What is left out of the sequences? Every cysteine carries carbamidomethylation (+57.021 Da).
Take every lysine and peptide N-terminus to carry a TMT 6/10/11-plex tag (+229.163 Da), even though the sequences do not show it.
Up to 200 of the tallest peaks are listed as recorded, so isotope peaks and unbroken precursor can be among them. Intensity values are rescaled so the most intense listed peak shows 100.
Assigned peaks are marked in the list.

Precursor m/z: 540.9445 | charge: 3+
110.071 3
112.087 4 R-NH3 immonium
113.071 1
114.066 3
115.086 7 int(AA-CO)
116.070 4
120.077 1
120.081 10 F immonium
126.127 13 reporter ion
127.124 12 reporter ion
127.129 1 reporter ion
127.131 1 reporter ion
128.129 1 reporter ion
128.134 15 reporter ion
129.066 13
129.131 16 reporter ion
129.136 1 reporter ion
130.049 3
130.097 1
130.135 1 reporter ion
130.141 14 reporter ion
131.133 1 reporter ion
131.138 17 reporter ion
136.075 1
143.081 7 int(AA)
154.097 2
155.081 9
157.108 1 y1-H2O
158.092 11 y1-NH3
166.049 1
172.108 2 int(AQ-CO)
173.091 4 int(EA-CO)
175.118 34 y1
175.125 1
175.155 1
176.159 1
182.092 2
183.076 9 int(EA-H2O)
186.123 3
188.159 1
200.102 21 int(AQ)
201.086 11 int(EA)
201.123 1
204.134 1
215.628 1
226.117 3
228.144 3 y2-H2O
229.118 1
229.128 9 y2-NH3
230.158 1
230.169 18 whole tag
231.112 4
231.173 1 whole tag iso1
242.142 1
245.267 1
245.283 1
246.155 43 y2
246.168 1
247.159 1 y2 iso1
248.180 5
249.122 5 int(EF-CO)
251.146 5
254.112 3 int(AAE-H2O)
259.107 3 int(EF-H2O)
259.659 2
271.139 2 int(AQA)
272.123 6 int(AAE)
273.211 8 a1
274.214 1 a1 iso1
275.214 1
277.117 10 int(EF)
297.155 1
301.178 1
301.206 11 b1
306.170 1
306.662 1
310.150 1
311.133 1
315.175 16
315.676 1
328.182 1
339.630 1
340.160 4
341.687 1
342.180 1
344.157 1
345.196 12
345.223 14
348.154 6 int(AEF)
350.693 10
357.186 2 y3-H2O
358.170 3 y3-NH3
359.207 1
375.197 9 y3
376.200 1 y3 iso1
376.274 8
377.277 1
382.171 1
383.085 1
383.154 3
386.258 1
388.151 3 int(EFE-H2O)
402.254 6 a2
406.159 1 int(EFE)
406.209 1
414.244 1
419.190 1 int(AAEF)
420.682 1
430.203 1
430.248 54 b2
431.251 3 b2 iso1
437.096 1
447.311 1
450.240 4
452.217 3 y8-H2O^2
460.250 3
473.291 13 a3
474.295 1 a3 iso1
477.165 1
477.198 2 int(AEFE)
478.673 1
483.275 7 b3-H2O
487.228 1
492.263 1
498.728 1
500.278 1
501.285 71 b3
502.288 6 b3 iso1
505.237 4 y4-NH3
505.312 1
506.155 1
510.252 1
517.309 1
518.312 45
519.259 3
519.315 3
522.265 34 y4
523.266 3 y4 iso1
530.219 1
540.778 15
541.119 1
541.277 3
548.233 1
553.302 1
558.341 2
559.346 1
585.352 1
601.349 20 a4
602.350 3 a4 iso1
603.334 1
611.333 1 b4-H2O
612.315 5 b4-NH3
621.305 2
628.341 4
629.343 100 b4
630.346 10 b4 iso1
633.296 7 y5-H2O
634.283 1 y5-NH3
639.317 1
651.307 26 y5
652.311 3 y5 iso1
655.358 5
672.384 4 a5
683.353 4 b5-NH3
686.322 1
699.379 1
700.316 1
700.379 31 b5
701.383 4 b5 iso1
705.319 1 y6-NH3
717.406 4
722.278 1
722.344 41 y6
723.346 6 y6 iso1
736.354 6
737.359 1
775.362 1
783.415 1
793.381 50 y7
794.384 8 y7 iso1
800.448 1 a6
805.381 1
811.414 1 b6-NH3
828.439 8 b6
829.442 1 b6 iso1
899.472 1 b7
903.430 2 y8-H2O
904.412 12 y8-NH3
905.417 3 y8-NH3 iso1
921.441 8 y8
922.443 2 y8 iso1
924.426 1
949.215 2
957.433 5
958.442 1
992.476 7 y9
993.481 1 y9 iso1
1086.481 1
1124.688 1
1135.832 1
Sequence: AEAQAQAAEFEAR
Confidence: 99%
Modifications: only the fixed ones
Mass error: +0.6 ppm
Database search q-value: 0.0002
Protein match: Guanylate kinase 1 (CHLRE_08g377350v5, A0A2K3DHS7)
Residues: 737-749
Neutral mass: 1619.812 Da

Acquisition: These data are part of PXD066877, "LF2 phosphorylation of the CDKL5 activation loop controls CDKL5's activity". The material is from Chlamydomonas reinhardtii. Sample conditions: method: TMT 6-plex, Q Exactive Plus. The protein sample was treated with trypsin for digestion. Fragmentation | HCD.